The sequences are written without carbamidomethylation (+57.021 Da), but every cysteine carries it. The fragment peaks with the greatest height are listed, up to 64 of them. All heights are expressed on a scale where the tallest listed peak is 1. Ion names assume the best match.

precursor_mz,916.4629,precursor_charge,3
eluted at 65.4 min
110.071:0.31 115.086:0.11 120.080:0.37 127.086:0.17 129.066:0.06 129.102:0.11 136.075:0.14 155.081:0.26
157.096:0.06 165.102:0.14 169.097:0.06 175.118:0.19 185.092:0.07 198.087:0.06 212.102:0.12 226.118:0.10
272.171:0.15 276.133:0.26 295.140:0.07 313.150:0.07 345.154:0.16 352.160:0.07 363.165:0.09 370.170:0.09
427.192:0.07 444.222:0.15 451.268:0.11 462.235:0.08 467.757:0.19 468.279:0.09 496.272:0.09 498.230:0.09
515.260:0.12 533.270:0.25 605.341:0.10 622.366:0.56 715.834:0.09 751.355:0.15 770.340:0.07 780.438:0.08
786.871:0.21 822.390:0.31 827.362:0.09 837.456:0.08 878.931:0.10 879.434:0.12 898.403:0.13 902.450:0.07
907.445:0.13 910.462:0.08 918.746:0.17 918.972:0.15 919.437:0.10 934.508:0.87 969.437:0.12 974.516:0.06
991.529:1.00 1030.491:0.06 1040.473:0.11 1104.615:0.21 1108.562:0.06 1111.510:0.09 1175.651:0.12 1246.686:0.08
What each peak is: {"y1 +R": 175.118, "y6": 622.366, "y8 +GT": 780.438, "y9 +G": 837.456, "y10 +P": 934.508, "y10++": 467.757, "y11 +G": 991.529, "y11++": 496.272, "y12 +L": 1104.615, "y13 +A": 1175.651, "y14 +A": 1246.686, "b2 +FQ": 276.133, "b3 +S": 363.165, "b4 +V": 462.235, "b5 +A": 533.270, "b12": 1030.491, "y4-NH3": 451.268, "y6-NH3": 605.341, "b3-H2O": 345.154, "b4-H2O": 444.222, "b5-H2O": 515.260, "p-H2O+++": 910.462, "int GP-CO": 127.086, "int GA": 129.066, "int GP": 155.081, "int PS-CO": 157.096, "int AP": 169.097, "int PS": 185.092, "int GPG": 212.102, "int APSG": 313.150, "int PSGGA": 370.170, "int PSGGAG": 427.192, "immonium F": 120.080}
Match: FQSVAPSGGAGASGGAGAAAALGPGGTPGPPVR [fairly confident, 90%]
Formula: C118H187N37O39
Mass error: -4.3 ppm
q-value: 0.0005
Source protein: SWI/SNF-related matrix-associated actin-dependent regulator of chromatin subfamily D member 1 (SMARCD1, Q96GM5)
Species: Homo sapiens
Precursor neutral mass: 2746.367 Da

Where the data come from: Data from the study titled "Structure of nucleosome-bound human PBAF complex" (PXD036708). The sample under study is from Homo sapiens. Cleavage enzyme: trypsin. Instrument: Q Exactive; fragmentation: HCD.